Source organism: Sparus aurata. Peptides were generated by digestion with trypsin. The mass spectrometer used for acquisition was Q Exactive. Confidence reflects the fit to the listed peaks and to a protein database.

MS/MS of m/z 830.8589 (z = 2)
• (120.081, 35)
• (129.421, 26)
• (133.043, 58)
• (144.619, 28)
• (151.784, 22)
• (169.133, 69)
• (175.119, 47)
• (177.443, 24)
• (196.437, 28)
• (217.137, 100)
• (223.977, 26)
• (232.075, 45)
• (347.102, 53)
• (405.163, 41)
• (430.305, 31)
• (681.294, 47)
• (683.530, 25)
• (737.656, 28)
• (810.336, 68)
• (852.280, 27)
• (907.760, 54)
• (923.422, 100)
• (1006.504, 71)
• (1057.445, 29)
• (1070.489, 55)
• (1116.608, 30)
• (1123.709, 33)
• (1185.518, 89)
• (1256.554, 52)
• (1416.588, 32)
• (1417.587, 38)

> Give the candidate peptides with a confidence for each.
IMC[+57.0215]ADFLENNYDR
Posterior probability: 99%

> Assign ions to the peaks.
m/z 175.119: y1
m/z 681.294: y5
m/z 810.336: y6
m/z 923.422: y7
m/z 1070.489: y8
m/z 1185.518: y9
m/z 1256.554: y10
m/z 1416.588: y11
m/z 405.163: b3
m/z 217.137: a2
m/z 232.075: int(C[+57.0215]A)
m/z 347.102: int(C[+57.0215]AD)
m/z 120.081: immonium F
m/z 133.043: immonium C(cam)
m/z 1417.587: y11+i

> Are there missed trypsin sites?
None were missed.